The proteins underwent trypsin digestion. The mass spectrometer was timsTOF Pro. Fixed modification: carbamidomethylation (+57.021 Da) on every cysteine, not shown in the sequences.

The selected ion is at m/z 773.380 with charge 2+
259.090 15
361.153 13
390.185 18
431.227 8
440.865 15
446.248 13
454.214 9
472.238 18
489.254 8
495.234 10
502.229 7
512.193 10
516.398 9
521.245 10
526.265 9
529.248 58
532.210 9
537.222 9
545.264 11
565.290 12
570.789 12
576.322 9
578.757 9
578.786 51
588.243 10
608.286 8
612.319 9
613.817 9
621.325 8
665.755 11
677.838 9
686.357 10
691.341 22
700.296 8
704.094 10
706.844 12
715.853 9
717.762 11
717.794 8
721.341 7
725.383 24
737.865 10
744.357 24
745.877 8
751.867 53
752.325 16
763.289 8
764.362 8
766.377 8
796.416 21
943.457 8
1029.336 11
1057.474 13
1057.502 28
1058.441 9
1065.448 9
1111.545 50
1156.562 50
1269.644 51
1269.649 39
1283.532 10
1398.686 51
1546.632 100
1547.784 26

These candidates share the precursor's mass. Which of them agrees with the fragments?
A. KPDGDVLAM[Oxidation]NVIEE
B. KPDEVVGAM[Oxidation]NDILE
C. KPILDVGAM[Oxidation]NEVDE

The answer is A. How many b and y ions does each candidate match? 12 for A, 8 for B and 1 for C.

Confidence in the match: 0.99
Fragment matches:
ion	m/z
b10++	529.248
b11++	578.786
b13	1398.686
b11	1156.562
b12	1269.649
b10	1057.502
b7	725.383
b13-NH3++	691.341
b8	796.416
y3	390.185
b9++	472.238
y2-H2O	259.090
internal-M[Oxidation]NV	361.153
parent-H2O++	764.362
y4	489.254
b9	943.457